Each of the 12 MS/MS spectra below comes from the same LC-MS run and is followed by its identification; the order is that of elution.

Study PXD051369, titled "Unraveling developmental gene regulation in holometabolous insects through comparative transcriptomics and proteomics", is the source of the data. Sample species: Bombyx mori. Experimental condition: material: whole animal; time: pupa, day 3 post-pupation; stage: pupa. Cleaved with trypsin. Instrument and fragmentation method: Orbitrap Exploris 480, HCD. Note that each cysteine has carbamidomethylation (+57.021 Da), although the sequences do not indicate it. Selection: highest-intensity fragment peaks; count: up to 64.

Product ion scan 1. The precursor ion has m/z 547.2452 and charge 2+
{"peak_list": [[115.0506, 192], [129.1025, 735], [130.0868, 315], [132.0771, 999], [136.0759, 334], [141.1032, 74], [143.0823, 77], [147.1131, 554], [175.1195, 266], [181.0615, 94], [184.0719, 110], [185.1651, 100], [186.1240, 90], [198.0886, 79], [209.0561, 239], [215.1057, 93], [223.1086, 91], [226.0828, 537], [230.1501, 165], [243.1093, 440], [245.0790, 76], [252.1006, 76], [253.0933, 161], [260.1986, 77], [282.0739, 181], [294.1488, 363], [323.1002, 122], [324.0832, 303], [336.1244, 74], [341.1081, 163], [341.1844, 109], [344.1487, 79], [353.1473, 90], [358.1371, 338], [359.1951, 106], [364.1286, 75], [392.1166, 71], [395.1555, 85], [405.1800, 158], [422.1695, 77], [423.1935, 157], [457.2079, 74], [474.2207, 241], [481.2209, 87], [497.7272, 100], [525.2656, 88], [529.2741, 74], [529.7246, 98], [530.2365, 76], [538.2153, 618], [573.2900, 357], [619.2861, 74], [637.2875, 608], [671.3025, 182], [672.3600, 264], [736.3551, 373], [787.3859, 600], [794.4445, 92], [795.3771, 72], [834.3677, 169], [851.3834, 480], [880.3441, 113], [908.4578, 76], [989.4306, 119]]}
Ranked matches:
#1 NQDVVDEM[+15.9949]K (prob. 0.99)
Modifications: oxidation on M8 | Elemental formula: C43H72N12O19S | Error: +0.1 ppm | Bond coverage: 7 of 8 | Order not shown by the fragments: N1-Q2
Fragment matches:
y1-H2O: 129.1025
y1-NH3: 130.0868
y1: 147.1131
b2-NH3: 226.0828
y2-CH4SO: 230.1501
b2: 243.1093
DE internal: 245.0790
y2: 294.1488
b3-NH3: 341.1081
VDE internal: 344.1487
b3: 358.1371
y3-CH4SO: 359.1951
y3-H2O: 405.1800
y3: 423.1935
b4: 457.2079
y4-CH4SO: 474.2207
y8-H2O^2: 481.2209
y4: 538.2153
y5-CH4SO: 573.2900
y5: 637.2875
b6: 671.3025
y6-CH4SO: 672.3600
y6: 736.3551
y7-CH4SO: 787.3859
y7: 851.3834

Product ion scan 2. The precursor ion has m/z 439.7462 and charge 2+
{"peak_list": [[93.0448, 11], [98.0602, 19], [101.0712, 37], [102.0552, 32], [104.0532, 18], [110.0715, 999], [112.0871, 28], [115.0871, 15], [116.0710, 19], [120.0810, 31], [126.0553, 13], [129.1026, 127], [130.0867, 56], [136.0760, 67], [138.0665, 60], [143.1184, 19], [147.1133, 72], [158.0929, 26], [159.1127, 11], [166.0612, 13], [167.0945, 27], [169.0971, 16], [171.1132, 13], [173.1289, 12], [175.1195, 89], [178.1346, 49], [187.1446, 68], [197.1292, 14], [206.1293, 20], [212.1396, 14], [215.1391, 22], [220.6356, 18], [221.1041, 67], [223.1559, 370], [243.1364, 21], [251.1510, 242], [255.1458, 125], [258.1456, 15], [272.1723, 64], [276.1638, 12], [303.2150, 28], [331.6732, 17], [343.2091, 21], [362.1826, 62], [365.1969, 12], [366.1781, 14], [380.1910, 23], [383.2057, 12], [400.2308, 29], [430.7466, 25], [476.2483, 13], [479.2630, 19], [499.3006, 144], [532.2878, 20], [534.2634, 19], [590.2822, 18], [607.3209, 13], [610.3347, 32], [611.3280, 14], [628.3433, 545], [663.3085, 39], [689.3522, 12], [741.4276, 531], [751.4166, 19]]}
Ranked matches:
#1 HLEVQPR (prob. 0.99)
Modifications: none | Elemental formula: C38H63N13O11 | Error: +1.0 ppm | Bond coverage: 6 of 6 | Order not shown by the fragments: none
Fragment matches:
immonium Q: 101.0712
immonium E: 102.0552
immonium H: 110.0715
immonium R-NH3: 112.0871
y1-NH3: 158.0929
y1: 175.1195
LE-CO internal: 215.1391
a2: 223.1559
LE internal: 243.1364
b2: 251.1510
y2-NH3: 255.1458
y2: 272.1723
b3-H2O: 362.1826
b3: 380.1910
y3-NH3: 383.2057
y3: 400.2308
parent-H2O^2: 430.7466
b4: 479.2630
y4: 499.3006
b5: 607.3209
y5-H2O: 610.3347
y5: 628.3433
y6: 741.4276

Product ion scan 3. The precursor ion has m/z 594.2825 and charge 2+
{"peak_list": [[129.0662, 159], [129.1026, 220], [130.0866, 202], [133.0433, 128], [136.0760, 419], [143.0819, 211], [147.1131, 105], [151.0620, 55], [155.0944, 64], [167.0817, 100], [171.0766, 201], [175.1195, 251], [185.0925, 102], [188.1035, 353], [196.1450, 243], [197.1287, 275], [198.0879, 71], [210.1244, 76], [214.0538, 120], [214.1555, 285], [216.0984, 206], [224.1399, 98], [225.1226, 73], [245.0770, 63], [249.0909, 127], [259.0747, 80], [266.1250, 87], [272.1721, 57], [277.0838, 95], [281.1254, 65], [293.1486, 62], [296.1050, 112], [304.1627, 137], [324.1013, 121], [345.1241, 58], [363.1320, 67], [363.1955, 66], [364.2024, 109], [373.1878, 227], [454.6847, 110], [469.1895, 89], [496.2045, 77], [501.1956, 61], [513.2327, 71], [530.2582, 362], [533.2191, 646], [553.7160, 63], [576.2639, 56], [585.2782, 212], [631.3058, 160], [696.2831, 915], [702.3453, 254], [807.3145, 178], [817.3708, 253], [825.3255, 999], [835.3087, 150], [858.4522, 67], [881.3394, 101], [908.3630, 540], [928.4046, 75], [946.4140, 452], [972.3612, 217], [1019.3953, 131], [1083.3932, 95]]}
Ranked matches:
#1 QIEDATPEER (prob. 0.99)
Modifications: none | Elemental formula: C48H78N14O21 | Error: +3.2 ppm | Bond coverage: 7 of 9 | Order not shown by the fragments: Q1-I2, P7-E8
Fragment matches:
y1: 175.1195
a2: 214.1555
b2-H2O: 224.1399
b2-NH3: 225.1226
y2: 304.1627
b4-NH3: 469.1895
y4-NH3: 513.2327
y4: 530.2582
parent-H2O^2: 585.2782
y5: 631.3058
y6: 702.3453
y7: 817.3708
y8-H2O: 928.4046
y8: 946.4140

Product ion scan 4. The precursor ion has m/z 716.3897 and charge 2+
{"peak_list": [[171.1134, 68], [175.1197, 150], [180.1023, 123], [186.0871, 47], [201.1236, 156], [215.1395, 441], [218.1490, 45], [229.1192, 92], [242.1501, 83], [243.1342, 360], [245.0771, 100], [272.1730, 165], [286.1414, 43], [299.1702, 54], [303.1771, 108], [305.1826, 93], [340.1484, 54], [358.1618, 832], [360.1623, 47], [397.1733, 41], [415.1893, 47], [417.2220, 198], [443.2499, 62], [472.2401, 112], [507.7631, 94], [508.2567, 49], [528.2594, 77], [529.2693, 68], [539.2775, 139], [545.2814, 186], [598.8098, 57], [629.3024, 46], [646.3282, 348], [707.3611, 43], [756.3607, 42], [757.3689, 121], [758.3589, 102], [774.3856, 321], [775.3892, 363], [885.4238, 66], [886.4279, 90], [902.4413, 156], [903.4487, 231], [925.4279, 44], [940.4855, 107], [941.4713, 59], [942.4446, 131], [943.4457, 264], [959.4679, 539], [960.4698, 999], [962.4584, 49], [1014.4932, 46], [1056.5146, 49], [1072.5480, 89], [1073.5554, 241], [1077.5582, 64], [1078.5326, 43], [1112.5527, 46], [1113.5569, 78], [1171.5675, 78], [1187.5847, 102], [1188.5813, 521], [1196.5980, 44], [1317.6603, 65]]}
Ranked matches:
#1 LGAIHGAHADAISAK (prob. 0.90)
Modifications: none | Elemental formula: C62H102N20O19 | Error: +1.3 ppm | Bond coverage: 8 of 14 | Order not shown by the fragments: L1-G2, G6-D10, A14-K15
Fragment matches:
b2: 171.1134
y2-NH3: 201.1236
y2: 218.1490
b3: 242.1501
y3: 305.1826
b10^2: 472.2401
b11^2: 507.7631
y11^2: 539.2775
b13-H2O^2: 598.8098
y10: 940.4855
y11: 1077.5582
b13-H2O: 1196.5980
Probable co-eluting peptide: LEDLGQQTQNQR, 2+, precursor 715.35. Ions: y1 175.1197, b2 243.1342, y2 303.1771, b3 358.1618, y3 417.2220, y4 545.2814, y5 646.3282, y6 774.3856, y7 902.4413, y8 959.4679, y9 1072.5480, y10 1187.5847

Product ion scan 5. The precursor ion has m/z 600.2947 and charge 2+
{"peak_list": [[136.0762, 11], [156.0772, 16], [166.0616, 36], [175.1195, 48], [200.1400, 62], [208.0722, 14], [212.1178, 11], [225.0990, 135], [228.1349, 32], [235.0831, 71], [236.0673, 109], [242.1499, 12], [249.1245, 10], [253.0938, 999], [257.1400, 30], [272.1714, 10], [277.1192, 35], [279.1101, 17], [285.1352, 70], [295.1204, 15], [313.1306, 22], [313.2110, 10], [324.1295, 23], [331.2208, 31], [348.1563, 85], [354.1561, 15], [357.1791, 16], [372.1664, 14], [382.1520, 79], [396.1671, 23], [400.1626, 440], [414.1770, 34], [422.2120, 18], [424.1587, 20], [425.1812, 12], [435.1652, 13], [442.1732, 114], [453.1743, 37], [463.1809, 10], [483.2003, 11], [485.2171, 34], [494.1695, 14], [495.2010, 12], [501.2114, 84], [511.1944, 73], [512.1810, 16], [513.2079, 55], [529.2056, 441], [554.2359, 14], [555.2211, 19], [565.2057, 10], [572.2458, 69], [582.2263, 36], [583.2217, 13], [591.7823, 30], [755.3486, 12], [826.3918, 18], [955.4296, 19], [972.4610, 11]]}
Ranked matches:
#1 NLEAYYDRR (prob. 0.90)
Modifications: none | Elemental formula: C52H78N16O17 | Error: +1.5 ppm | Bond coverage: 4 of 8 | Order not shown by the fragments: N1-L2, A4-D7
Fragment matches:
immonium Y: 136.0762
y1: 175.1195
a2: 200.1400
b2: 228.1349
y2-H2O: 313.2110
y2: 331.2208
b3: 357.1791
y6^2: 422.2120
parent-NH3^2: 591.7823
y5-NH3: 755.3486
y6-NH3: 826.3918
y7-NH3: 955.4296
y7: 972.4610

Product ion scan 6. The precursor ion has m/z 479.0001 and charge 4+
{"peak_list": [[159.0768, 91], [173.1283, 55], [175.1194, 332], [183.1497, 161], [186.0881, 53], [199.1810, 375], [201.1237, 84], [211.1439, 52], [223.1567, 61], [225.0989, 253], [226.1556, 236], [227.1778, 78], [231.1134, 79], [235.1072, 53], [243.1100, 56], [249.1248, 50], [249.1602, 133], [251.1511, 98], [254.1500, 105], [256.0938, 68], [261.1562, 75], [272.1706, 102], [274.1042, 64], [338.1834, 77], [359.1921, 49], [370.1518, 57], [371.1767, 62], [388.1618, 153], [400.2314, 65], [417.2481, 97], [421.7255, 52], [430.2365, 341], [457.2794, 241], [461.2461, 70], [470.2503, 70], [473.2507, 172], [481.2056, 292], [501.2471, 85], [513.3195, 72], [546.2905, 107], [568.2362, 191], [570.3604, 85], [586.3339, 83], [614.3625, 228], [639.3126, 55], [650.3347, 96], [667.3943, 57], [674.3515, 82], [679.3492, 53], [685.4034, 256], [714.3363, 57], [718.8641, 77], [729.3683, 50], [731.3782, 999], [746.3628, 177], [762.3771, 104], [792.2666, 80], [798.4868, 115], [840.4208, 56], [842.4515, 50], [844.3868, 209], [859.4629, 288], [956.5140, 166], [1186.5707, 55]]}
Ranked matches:
#1 ILYSHLDDPKGQEIER (prob. 0.99)
Modifications: none | Elemental formula: C84H133N23O28 | Error: +1.2 ppm | Bond coverage: 13 of 15 | Order not shown by the fragments: I14-E15
Fragment matches:
y1: 175.1194
GQ internal: 186.0881
a2: 199.1810
HL-CO internal: 223.1567
SH internal: 225.0989
PK internal: 226.1556
b2: 227.1778
HL internal: 251.1511
SHL internal: 338.1834
YSH-H2O internal: 370.1518
YSH internal: 388.1618
y3: 417.2481
b7^2: 421.7255
y7^2: 430.2365
y8-NH3^2: 470.2503
HLDD internal: 481.2056
LYSH internal: 501.2471
y4: 546.2905
y11^2: 650.3347
y5: 674.3515
y6-NH3: 714.3363
y12^2: 718.8641
y6: 731.3782
y13^2: 762.3771
b7: 842.4515
y7: 859.4629
y8: 956.5140
y10: 1186.5707

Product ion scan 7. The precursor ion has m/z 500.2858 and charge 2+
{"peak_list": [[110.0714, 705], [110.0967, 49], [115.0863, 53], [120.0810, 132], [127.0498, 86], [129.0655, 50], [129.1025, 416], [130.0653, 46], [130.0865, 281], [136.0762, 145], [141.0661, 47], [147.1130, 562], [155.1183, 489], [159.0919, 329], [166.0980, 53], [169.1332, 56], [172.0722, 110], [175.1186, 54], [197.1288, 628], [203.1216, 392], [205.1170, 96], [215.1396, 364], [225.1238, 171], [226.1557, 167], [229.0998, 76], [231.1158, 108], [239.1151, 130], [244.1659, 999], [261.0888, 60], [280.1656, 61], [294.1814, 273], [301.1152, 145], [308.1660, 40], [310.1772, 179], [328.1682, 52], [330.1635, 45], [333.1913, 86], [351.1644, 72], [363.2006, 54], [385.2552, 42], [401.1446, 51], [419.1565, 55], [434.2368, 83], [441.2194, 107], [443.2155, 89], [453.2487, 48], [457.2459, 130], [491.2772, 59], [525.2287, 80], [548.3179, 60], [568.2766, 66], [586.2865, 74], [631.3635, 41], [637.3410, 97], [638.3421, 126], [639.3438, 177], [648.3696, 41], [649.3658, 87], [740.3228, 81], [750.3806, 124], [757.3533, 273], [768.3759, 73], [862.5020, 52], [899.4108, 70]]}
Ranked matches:
#1 HTITITWK (prob. 0.99)
Modifications: none | Elemental formula: C47H74N12O12 | Error: +2.1 ppm | Bond coverage: 7 of 7 | Order not shown by the fragments: none
Fragment matches:
immonium H: 110.0714
y1-H2O: 129.1025
y1-NH3: 130.0865
y1: 147.1130
immonium W: 159.0919
b2: 239.1151
y2: 333.1913
y3: 434.2368
b4: 453.2487
parent-H2O^2: 491.2772
b5-H2O: 548.3179
y5: 648.3696
b6-H2O: 649.3658
y7: 862.5020

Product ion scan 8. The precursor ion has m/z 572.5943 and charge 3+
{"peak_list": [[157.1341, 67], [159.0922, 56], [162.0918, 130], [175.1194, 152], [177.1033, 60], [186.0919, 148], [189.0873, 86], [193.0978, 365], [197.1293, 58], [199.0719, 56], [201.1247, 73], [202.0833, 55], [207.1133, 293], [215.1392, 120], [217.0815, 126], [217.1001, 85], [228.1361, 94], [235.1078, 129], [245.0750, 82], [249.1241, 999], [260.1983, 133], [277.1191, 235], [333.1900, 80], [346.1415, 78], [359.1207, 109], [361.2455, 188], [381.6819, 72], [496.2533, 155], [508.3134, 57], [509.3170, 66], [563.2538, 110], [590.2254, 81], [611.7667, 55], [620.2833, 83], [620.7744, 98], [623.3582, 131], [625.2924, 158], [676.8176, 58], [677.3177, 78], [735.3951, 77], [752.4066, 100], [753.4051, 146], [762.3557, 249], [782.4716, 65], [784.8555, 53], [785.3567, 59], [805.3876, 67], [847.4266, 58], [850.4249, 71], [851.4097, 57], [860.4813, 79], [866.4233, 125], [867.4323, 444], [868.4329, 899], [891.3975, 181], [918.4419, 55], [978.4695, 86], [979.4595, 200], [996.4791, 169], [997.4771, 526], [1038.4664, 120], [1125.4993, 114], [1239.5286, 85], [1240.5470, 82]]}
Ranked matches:
#1 FSELNSFEHEYGTR (prob. 0.99)
Modifications: none | Elemental formula: C76H106N20O26 | Error: +1.4 ppm | Bond coverage: 11 of 13 | Order not shown by the fragments: L4-N5, G12-T13
Fragment matches:
y1: 175.1194
a2: 207.1133
b2-H2O: 217.1001
b2: 235.1078
y3: 333.1900
b3-H2O: 346.1415
y6^2: 381.6819
y4: 496.2533
y9^2: 563.2538
y10-NH3^2: 611.7667
y5: 625.2924
y11^2: 676.8176
y11^2 isotope: 677.3177
y6: 762.3557
y13^2: 784.8555
y13^2 isotope: 785.3567
y7: 891.3975
y8: 1038.4664
y9: 1125.4993

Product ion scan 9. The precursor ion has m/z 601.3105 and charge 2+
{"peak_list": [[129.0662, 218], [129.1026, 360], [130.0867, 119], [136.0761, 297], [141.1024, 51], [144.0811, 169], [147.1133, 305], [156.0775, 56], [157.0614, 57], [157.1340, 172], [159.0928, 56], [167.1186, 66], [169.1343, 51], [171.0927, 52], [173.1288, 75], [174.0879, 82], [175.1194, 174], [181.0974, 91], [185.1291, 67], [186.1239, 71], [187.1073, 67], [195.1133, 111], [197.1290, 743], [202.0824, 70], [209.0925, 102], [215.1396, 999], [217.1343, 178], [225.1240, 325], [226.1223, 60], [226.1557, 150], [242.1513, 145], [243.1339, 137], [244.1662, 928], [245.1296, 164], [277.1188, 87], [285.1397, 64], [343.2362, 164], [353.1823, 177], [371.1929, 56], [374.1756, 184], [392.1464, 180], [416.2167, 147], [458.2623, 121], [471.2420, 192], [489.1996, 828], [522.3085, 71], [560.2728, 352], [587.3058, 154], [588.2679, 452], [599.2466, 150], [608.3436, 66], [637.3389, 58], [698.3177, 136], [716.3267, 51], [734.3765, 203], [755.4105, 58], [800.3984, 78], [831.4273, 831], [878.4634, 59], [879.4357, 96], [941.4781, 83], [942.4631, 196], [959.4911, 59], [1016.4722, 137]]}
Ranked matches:
#1 EIQPFEDVPK (prob. 0.99)
Modifications: none | Elemental formula: C55H84N12O18 | Error: +3.2 ppm | Bond coverage: 8 of 9 | Order not shown by the fragments: E1-I2
Fragment matches:
y1-H2O: 129.1026
y1-NH3: 130.0867
y1: 147.1133
VP-CO internal: 169.1343
VP internal: 197.1290
a2: 215.1396
PF-CO internal: 217.1343
b2-H2O: 225.1240
y2-H2O: 226.1557
IQ internal: 242.1513
b2: 243.1339
y2: 244.1662
PF internal: 245.1296
FE internal: 277.1188
y3: 343.2362
b3-H2O: 353.1823
b3: 371.1929
FED internal: 392.1464
y7^2: 416.2167
y4: 458.2623
y8-H2O^2: 471.2420
PFED internal: 489.1996
y5: 587.3058
PFEDV internal: 588.2679
y6: 734.3765
y7: 831.4273
y8-H2O: 941.4781
y8-NH3: 942.4631
y8: 959.4911

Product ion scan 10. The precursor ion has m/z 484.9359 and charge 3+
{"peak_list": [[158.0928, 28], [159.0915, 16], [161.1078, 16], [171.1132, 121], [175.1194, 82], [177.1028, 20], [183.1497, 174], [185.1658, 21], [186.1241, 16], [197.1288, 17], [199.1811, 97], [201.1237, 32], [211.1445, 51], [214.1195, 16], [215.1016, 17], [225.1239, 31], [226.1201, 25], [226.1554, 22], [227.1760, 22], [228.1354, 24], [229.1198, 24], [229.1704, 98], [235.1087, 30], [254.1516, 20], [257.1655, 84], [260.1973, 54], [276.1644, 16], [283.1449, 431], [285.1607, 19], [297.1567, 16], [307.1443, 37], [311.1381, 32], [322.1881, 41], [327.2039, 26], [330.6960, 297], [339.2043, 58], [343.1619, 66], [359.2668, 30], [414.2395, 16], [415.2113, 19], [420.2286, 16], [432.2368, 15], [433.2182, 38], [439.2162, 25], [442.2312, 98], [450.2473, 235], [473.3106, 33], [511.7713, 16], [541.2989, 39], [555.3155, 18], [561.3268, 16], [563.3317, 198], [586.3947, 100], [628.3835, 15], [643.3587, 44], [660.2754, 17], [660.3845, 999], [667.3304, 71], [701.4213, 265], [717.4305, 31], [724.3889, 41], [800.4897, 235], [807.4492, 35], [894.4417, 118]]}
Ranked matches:
#1 LLGFKPETFLCK (prob. 0.90)
Modifications: only the fixed ones | Elemental formula: C69H109N15O17S | Error: +0.8 ppm | Bond coverage: 5 of 11 | Order not shown by the fragments: G3-F4, P6-F9, C11-K12
Fragment matches:
a2: 199.1811
b2: 227.1760
y2: 307.1443
y3: 420.2286
y8^2: 511.7713
y7: 894.4417
Probable co-eluting peptide: GLVDLNVLK, 2+, precursor 485.80. Ions: b2 171.1132, y2 260.1973, y3 359.2668, y4 473.3106, y5 586.3947, y6 701.4213, y7 800.4897

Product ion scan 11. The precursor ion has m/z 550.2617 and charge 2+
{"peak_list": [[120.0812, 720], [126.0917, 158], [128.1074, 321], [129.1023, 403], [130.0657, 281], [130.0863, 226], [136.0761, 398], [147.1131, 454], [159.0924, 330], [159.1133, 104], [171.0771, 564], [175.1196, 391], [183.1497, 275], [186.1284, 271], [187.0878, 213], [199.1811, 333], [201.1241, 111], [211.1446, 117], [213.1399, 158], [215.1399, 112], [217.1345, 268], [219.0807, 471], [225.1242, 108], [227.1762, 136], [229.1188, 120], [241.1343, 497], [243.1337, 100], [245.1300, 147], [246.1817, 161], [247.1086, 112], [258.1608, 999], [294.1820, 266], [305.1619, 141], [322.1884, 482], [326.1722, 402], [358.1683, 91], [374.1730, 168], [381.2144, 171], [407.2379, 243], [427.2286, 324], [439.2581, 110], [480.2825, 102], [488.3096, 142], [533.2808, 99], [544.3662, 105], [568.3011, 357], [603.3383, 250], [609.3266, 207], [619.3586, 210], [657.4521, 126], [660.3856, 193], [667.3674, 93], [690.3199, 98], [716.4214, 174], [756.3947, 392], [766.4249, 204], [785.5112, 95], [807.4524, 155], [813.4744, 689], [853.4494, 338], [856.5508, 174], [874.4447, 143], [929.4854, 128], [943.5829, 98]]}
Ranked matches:
#1 DMPFEVSFK (prob. 0.99)
Modifications: none | Elemental formula: C51H74N10O15S | Error: +3.0 ppm | Bond coverage: 7 of 8 | Order not shown by the fragments: D1-M2
Fragment matches:
immonium F: 120.0812
y1-H2O: 129.1023
y1-NH3: 130.0863
y1: 147.1131
a2: 219.0807
y2: 294.1820
PFE internal: 374.1730
y3: 381.2144
y7^2: 427.2286
y4: 480.2825
y5: 609.3266
y6: 756.3947
y7: 853.4494
Probable co-eluting peptide: WVPLDIEVK, 2+, precursor 549.81. Ions: y2 246.1817, y4 488.3096, y5 603.3383, y6 716.4214, y7 813.4744

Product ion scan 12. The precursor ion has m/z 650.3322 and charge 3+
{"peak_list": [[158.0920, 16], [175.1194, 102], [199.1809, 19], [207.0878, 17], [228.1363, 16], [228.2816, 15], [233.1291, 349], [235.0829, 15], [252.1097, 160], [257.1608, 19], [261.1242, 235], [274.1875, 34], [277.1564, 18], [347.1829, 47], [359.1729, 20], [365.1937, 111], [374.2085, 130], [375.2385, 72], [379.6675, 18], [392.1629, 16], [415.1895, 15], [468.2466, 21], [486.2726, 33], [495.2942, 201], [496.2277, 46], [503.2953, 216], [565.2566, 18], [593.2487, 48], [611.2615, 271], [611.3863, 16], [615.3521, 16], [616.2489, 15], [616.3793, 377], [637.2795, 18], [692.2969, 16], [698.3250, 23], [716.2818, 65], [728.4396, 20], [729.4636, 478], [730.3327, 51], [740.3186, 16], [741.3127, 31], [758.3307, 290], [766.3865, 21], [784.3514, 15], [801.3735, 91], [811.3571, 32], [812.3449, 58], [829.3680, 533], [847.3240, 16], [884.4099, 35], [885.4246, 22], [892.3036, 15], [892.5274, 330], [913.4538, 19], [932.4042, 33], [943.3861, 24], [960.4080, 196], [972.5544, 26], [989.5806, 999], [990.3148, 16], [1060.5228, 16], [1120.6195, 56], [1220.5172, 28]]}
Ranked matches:
#1 HNIMDFAMPYLIQTVR (prob. 0.99)
Modifications: none | Elemental formula: C88H137N23O23S2 | Error: +2.5 ppm | Bond coverage: 13 of 15 | Order not shown by the fragments: H1-N2, M4-D5
Fragment matches:
y1-NH3: 158.0920
y1: 175.1194
NI internal: 228.1363
PY-CO internal: 233.1291
b2-NH3: 235.0829
b2: 252.1097
y2-NH3: 257.1608
PY internal: 261.1242
y2: 274.1875
YL internal: 277.1564
b3-H2O: 347.1829
NIM internal: 359.1729
b3: 365.1937
PYL internal: 374.2085
y3: 375.2385
b6^2: 379.6675
MPY internal: 392.1629
b7^2: 415.1895
y4-NH3: 486.2726
y8^2: 495.2942
y4: 503.2953
b5-H2O: 593.2487
b5: 611.2615
PYLIQ internal: 615.3521
y5: 616.3793
y6: 729.4636
a6: 730.3327
b6-H2O: 740.3186
b6: 758.3307
a7: 801.3735
b7-H2O: 811.3571
b7-NH3: 812.3449
b7: 829.3680
y7: 892.5274
b8-NH3: 943.3861
b8: 960.4080
y8-NH3: 972.5544
y8: 989.5806
y9: 1120.6195
b10: 1220.5172
Probable co-eluting peptide: RGEIYFFFYQQLLAR, 3+, precursor 651.01. Ions: y6 728.4396, b6 766.3865, b7 913.4538, b8 1060.5228